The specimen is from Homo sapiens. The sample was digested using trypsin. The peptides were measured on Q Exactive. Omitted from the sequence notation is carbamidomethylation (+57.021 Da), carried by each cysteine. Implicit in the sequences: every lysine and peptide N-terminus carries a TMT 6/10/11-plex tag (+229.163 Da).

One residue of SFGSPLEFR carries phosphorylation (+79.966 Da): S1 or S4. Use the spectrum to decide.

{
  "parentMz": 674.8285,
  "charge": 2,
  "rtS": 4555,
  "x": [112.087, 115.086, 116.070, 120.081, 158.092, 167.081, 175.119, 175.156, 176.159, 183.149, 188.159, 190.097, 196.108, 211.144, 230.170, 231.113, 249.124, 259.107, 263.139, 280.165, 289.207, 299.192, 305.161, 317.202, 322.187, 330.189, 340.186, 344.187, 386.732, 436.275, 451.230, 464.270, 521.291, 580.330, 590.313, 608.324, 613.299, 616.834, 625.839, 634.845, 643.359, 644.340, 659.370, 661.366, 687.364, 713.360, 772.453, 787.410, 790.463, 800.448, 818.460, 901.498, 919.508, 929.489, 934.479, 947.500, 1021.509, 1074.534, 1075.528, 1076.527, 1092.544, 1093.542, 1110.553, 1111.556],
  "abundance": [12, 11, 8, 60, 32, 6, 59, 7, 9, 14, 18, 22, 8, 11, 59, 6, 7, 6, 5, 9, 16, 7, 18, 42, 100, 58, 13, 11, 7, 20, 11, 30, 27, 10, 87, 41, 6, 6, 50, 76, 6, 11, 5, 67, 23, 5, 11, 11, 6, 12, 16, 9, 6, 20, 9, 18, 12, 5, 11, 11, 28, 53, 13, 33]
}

The fragment evidence, b1 at 317.202, b2 at 464.270 and b3 at 521.291, agrees with S4 but not with S1. Modification site S4, peptide SFGS[+79.9663]PLEFR.

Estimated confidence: 99%
Labelled peaks:
| m/z | ion |
|---|---|
| 112.087 | imm. R-17 |
| 120.081 | imm. F |
| 158.092 | y1-17 |
| 175.119 | y1 |
| 183.149 | int. PL-28 |
| 211.144 | int. PL |
| 230.170 | intact tag |
| 289.207 | a1 |
| 305.161 | y2-17 |
| 317.202 | b1 |
| 322.187 | y2 |
| 340.186 | int. PLE |
| 436.275 | a2 |
| 451.230 | y3 |
| 464.270 | b2 |
| 521.291 | b3 |
| 590.313 | b4-98 |
| 625.839 | precursor-98(2+) |
| 643.359 | y5-18 |
| 644.340 | y5-17 |
| 661.366 | y5 |
| 687.364 | b5-98 |
| 787.410 | y7-98 |
| 800.448 | b6-98 |
| 929.489 | b7-98 |
| 934.479 | y8-98 |